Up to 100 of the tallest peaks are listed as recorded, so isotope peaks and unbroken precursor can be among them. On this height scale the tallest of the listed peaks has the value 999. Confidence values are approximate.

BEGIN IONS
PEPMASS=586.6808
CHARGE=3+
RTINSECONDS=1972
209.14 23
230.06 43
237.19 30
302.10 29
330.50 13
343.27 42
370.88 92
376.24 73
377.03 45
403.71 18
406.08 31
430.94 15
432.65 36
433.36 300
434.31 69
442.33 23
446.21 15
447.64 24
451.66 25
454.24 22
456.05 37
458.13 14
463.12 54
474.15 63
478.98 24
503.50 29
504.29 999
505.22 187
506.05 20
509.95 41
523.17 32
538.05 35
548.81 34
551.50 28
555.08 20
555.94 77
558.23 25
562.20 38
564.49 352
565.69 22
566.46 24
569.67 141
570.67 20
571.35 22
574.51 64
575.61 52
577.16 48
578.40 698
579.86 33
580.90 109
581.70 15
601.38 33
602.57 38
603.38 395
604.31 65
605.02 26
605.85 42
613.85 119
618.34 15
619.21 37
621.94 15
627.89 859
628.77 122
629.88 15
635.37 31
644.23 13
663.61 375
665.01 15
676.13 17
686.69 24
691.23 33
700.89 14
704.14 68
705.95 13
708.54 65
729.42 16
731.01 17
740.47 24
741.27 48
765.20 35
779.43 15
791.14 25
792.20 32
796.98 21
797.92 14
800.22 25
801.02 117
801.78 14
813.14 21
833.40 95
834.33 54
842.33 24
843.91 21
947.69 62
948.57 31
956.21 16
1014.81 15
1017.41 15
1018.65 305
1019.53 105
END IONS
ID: [TMT6plex]-LVYVENAHVAGK[TMT6plex] (almost certain, 99%)
Modified residues: a TMT 6/10/11-plex tag on the N-terminus and a TMT 6/10/11-plex tag on K12
Formula: C75[13C]8H134N18[15N]2O21
Intensity explained: 63%
Backbone bonds with an ion: 8 of 11
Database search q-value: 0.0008
From protein: Cytoskeleton-associated protein 5 (CKAP5, Q14008)
Taxon: Homo sapiens
Observed mass: 1757.021 Da
Termini: one end was not made by the enzyme
Order not shown by the fragments: Y3-E5, N6-A7
Identified fragments:
* 343.27 = b1
* 370.88 = y5^2
* 376.24 = y1
* 433.36 = y2
* 434.31 = y2 isotope
* 442.33 = b2
* 504.29 = y3
* 505.22 = y3 isotope
* 569.67 = b8-H2O^2 or b8-NH3^2
* 578.40 = b8^2
* 580.90 = p-H2O^3
* 603.38 = y4
* 604.31 = y4 isotope
* 627.89 = b9^2
* 663.61 = b10^2
* 740.47 = y5
* 833.40 = b5
* 834.33 = b5 isotope
* 1018.65 = b7
* 1019.53 = b7 isotope

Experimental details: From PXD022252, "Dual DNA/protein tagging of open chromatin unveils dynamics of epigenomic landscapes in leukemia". Biological source: Homo sapiens. Recorded for this sample: material: nuclear lysate; extract: streptavidin enrichment of biotin-tagged chromatin proteins. The enzyme used for digestion was trypsin. Setup: LTQ Orbitrap, CID. Fragment m/z values are accurate only to about 0.5.